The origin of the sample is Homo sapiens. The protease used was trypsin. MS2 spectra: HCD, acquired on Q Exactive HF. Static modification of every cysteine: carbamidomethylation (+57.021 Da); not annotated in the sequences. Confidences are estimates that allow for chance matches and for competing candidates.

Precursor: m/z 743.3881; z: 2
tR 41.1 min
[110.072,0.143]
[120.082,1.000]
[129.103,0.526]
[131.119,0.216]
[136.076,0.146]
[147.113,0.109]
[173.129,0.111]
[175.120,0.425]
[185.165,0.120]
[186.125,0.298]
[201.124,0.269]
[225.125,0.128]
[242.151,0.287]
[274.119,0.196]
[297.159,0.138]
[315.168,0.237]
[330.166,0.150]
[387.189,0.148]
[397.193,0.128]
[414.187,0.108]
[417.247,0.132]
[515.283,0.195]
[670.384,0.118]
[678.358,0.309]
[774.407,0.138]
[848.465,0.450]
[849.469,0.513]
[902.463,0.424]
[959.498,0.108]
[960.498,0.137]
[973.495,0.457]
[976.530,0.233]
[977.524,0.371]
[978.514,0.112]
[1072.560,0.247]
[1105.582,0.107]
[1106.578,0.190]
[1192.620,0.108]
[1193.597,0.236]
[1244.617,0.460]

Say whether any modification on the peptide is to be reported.
No, none.

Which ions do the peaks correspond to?
y1	175.120
y3	417.247
y6	774.407
y8	902.463
y9	973.495
y10	1072.560
y12	1244.617
b2	242.151
b2-NH3	225.125

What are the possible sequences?
LQGDVAGALEDLER, 0.99

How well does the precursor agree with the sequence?
The calculated value is m/z 743.3808, and the resulting error is +9.8 ppm.

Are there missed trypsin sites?
Missed sites: 0.